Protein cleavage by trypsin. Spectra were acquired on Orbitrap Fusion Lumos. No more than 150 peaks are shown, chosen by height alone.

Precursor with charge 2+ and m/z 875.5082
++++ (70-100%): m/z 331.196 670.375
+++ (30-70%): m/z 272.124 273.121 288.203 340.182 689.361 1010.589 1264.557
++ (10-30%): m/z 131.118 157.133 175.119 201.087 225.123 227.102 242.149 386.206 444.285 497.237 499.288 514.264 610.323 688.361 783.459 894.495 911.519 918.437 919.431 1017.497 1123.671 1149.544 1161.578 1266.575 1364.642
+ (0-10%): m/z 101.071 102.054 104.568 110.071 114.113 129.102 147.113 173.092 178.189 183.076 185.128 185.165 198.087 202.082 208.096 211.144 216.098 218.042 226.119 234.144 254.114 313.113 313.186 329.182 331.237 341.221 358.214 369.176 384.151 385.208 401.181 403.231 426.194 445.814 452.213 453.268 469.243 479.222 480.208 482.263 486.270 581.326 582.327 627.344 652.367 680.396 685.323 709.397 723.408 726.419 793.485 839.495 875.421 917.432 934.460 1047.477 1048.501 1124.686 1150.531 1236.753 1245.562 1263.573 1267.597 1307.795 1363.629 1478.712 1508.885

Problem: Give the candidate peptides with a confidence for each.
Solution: {"LQSNALLVQLPELPSK": "99%"}

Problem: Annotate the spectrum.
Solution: 101.071 Imm-Q, 102.054 Imm-E, 129.102 y1-H2O, 147.113 y1, 225.123 b2-NH3, 234.144 y2, 242.149 b2, 273.121 internal SNA, 313.186 y3-H2O, 329.182 b3, 331.196 y3, 341.221 internal LVQ, 386.206 internal SNAL, 401.181 internal QSNA, 426.194 b4-NH3, 444.285 y4, 453.268 internal LPEL, 486.270 a5, 497.237 b5-NH3, 514.264 b5, 610.323 b6-NH3, 627.344 b6, 652.367 y6-H2O, 670.375 y6, 723.408 b7-NH3, 783.459 y7, 839.495 b8, 894.495 y8-NH3, 911.519 y8, 1010.589 y9, 1123.671 y10, 1236.753 y11, 1307.795 y12, 1508.885 y14

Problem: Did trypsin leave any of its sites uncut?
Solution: No, none.

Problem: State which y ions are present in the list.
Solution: y1, y2, y3, y4, y6, y7, y8, y9, y10, y11, y12 and y14.

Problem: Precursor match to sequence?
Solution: The theoretical value, m/z 875.5091, yields a relative error of -1.0 ppm.

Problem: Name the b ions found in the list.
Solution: b2, b3, b5, b6 and b8.